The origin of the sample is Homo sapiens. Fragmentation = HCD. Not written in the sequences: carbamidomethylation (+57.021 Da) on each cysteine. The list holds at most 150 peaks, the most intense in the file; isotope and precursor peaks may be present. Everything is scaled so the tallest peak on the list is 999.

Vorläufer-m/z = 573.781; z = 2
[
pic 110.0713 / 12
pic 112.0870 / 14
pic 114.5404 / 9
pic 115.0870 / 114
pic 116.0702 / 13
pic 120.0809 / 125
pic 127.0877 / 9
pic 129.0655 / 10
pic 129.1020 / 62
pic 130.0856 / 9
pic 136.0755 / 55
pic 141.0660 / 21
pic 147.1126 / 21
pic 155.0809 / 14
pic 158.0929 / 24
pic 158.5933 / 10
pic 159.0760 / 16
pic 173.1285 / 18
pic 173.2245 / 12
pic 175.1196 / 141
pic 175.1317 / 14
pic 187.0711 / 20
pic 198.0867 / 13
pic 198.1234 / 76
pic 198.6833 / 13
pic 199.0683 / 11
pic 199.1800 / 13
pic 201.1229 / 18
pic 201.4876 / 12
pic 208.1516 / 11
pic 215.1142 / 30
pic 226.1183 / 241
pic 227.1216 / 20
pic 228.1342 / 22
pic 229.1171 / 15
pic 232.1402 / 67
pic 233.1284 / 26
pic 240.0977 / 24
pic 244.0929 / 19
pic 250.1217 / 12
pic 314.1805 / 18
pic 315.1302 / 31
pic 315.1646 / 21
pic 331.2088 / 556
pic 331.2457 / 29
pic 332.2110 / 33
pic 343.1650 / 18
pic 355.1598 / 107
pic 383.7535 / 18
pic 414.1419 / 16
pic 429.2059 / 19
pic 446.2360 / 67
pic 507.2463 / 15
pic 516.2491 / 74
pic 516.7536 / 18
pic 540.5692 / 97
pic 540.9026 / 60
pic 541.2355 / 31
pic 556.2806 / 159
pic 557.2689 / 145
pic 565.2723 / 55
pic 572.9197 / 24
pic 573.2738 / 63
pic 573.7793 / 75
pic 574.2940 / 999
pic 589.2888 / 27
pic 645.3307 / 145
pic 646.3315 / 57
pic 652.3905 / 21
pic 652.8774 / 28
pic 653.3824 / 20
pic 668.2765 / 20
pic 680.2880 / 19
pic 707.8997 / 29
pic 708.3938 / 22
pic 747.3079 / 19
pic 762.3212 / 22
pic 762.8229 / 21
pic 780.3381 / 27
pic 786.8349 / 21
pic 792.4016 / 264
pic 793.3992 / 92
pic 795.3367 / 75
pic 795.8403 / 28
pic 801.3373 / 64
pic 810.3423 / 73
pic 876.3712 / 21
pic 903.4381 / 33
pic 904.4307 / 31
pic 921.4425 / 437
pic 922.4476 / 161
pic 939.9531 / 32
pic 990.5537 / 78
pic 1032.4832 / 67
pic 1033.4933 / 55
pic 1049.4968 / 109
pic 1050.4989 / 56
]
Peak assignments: 175.1196 y1, 232.1402 y2, 331.2088 y3, 446.2360 y4, 645.3307 y6, 792.4016 y7, 921.4425 y8, 1049.4968 y9, 226.1183 b2, 355.1598 b3, 158.0929 y1-NH3, 215.1142 y2-NH3, 314.1805 y3-NH3, 429.2059 y4-NH3, 556.2806 y5-H2O, 557.2689 y5-NH3, 903.4381 y8-H2O, 1032.4832 y9-NH3, 516.2491 y9-H2O++, 198.1234 a2, 565.2723 precursor-NH3++, 573.7793 precursor++, 244.0929 internal-QD, 315.1302 internal-AQD, 112.0870 Imm-R-NH3, 120.0809 Imm-F, 227.1216 b2 M+1, 332.2110 y3 M+1, 516.7536 y9-H2O++ M+1, 646.3315 y6 M+1, 793.3992 y7 M+1, 922.4476 y8 M+1, 1033.4933 y9-NH3 M+1, 1050.4989 y9 M+1
First choice: PQEFAQDVGR (firm, 99%)
Modifications: none
Formula: C49H75N15O17
Protein match: Transcription intermediary factor 1-beta (TRIM28, Q13263)
Protein positions: 758-767
Observed mass: 1145.547 Da